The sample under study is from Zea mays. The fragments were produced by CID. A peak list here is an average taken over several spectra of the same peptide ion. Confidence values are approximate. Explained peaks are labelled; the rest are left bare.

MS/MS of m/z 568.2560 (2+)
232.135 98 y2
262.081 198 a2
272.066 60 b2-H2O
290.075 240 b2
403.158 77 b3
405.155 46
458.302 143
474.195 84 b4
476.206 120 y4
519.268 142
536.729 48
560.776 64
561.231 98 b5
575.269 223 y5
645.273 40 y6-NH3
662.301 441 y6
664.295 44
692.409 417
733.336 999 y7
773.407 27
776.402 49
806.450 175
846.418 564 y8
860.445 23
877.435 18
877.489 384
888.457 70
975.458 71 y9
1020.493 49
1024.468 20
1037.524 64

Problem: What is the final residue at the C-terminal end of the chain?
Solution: R, arginine.

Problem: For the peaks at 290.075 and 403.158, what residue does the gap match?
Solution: The separation is 113.083, consistent with leucine or isoleucine (L/I) at residue mass 113.084.

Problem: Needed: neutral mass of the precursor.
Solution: Multiplying (m/z − 1.00728) by 2 gives a neutral mass of 1134.497 Da.

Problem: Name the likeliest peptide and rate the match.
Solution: {"C[Carbamidomethyl]EIASVEDGR": "near certain"}

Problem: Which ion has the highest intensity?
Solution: The ion at m/z 733.336 is y7, corresponding to the last 7 residues (ASVEDGR), charge 1+.

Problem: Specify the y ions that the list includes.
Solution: y2, y4, y5, y6, y7, y8 and y9.

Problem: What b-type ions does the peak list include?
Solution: b2, b3, b4 and b5.